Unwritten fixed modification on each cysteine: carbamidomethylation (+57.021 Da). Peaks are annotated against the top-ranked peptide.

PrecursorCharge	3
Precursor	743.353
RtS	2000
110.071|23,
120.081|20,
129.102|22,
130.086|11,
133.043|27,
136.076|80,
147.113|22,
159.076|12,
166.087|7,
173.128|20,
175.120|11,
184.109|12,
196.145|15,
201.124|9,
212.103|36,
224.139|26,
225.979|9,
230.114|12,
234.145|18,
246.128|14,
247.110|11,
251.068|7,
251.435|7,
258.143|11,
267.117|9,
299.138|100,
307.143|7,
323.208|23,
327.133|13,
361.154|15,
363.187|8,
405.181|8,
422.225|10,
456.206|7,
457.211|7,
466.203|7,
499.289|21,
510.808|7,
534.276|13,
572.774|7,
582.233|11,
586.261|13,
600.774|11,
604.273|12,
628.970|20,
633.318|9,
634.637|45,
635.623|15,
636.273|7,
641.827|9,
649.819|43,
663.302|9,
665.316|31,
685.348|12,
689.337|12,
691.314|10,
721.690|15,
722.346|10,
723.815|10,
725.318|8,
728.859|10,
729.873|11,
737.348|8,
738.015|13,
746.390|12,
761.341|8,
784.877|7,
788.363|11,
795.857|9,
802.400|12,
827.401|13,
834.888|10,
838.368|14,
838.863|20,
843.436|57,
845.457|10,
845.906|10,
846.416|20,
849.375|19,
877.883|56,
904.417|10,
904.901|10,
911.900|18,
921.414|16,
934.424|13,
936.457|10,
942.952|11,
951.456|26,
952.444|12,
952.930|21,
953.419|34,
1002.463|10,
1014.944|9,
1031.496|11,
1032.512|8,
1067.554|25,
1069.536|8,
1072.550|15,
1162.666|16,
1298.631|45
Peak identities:
147.113,y1
234.145,y2
363.187,y3
746.390,y6
843.436,y7
422.225,y7^2
1072.550,y9
1298.631,y11
649.819,y11^2
685.348,y12^2
728.859,y13^2
802.400,y14^2
845.906,y15^2
951.456,y17^2
634.637,y17^3
327.133,b2
129.102,y1-H2O
130.086,y1-NH3
942.952,y17-NH3^2
299.138,a2
737.348,prec-H2O^3
604.273,internal-PNSFSA
110.071,immonium H
120.081,immonium F
136.076,immonium Y
Sequences that fit:
1. YYPNSFSAPETQPHFVESK | 99%
Mods: none; Molecular formula: C103H142N24O32; Share of listed intensity explained: 39%; Bonds covered: 12 of 18; Peptide ends: one end was not made by the enzyme

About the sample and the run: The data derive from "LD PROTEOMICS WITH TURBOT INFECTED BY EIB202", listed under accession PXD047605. Material from Scophthalmus maximus was analysed. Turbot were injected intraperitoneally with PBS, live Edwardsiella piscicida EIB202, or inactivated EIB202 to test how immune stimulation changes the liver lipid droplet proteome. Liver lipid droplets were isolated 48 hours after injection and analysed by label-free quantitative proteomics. Sample conditions: material: liver lipid droplets; time: 48 hours post-injection; treatment: PBS injection (control). enzyme=trypsin. Recorded with HCD fragmentation (instrument: Q Exactive HF).